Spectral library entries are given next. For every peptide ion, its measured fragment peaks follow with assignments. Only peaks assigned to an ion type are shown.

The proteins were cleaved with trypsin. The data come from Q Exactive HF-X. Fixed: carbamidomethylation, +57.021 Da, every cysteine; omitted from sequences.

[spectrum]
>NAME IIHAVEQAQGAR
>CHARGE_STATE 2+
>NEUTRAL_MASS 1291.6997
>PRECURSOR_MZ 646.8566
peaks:
929.474=1.000 = y9
110.071=0.838 = Imm-H
533.771=0.780 = y10(2+)
858.441=0.707 = y8
209.103=0.517 = internal HA
364.233=0.456 = b3
759.371=0.392 = y7
1066.538=0.282 = y10
175.118=0.228 = y1
199.180=0.185 = a2
435.270=0.183 = b4
240.097=0.160 = internal EQ-H2O
181.108=0.146 = internal HA-CO
380.190=0.137 = y7(2+)
308.170=0.091 = internal HAV
251.150=0.090 = internal IH
258.109=0.086 = internal EQ
524.767=0.080 = y10-H2O(2+)
502.269=0.075 = y5
346.223=0.073 = b3-H2O
230.112=0.064 = internal EQ-CO
322.186=0.064 = internal IHA
431.235=0.062 = y4
Estimated confidence: 99%

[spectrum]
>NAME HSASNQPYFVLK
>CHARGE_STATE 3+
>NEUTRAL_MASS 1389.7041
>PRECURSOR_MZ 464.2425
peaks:
120.080=1.000 = Imm-F
129.101=0.978 = y1-H2O
136.075=0.972 = Imm-Y
110.071=0.881 = Imm-H
408.189=0.765 = internal PYF
147.112=0.764 = y1
225.098=0.585 = b2
260.195=0.576 = y2
130.085=0.524 = y1-NH3
383.164=0.486 = b4
365.153=0.466 = b4-H2O
766.449=0.438 = y6
101.071=0.434 = Imm-Q
497.207=0.384 = b5
296.133=0.363 = b3
669.393=0.318 = y5
507.256=0.315 = internal PYFV
506.330=0.307 = y4
618.315=0.301 = y11-H2O(2+)
249.108=0.204 = b5(2+)
Estimated confidence: 99%

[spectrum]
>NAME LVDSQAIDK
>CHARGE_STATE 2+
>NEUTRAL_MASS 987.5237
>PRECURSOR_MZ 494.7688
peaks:
185.164=1.000 = a2
776.375=0.643 = y7
402.160=0.418 = internal DSQA
129.102=0.198 = y1-H2O
661.348=0.194 = y6
262.138=0.181 = y2
875.443=0.181 = y8
213.159=0.173 = b2
446.259=0.167 = y4
375.223=0.153 = y3
331.123=0.136 = internal DSQ
101.071=0.132 = Imm-Q
147.112=0.126 = y1
130.086=0.080 = y1-NH3
313.112=0.058 = internal DSQ-H2O
287.135=0.057 = internal SQA
216.097=0.056 = internal SQ
157.133=0.042 = internal AI-CO
328.188=0.039 = b3
203.066=0.037 = internal DS
185.128=0.033 = internal AI
614.311=0.027 = b6
Estimated confidence: 99%